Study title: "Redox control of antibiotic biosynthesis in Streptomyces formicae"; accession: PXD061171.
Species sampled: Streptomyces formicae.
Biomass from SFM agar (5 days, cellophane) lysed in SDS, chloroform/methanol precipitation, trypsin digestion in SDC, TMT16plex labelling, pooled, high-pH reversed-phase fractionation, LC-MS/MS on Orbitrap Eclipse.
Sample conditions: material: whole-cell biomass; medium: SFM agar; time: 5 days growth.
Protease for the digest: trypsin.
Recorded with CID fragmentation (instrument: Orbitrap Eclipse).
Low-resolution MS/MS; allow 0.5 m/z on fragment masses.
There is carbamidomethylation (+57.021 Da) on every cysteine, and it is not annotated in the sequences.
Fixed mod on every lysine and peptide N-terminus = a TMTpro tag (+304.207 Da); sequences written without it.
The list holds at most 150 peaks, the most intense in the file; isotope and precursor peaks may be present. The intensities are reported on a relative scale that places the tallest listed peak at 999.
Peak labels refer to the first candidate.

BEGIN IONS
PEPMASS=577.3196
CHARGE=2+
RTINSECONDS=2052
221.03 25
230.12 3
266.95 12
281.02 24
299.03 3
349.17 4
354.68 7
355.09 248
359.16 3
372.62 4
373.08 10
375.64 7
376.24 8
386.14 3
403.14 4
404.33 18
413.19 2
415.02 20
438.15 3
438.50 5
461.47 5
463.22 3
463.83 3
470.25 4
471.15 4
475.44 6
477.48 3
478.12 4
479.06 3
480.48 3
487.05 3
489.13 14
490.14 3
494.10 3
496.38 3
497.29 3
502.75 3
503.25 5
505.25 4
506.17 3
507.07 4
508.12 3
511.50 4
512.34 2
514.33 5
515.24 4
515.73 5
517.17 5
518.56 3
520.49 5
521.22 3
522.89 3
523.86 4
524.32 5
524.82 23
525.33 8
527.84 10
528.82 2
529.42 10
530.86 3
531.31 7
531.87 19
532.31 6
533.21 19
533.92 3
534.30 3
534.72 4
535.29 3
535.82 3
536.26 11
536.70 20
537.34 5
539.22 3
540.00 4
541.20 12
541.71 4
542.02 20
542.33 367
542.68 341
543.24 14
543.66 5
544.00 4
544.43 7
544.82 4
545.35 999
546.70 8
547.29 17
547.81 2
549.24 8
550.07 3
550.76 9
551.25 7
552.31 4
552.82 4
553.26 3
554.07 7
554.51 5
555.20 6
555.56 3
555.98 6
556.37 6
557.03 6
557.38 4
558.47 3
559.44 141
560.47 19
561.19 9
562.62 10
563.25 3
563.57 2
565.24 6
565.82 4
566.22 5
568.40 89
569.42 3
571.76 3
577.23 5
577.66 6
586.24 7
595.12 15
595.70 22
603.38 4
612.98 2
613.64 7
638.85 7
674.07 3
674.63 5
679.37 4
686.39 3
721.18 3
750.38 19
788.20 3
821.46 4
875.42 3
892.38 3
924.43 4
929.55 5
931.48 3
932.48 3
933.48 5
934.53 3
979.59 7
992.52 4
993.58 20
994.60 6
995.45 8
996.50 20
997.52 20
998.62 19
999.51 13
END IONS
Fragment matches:
prec-H2O(2+) 568.40
Candidate sequences: {"VAQAM[+15.9949]ASR": "about even, 60%"}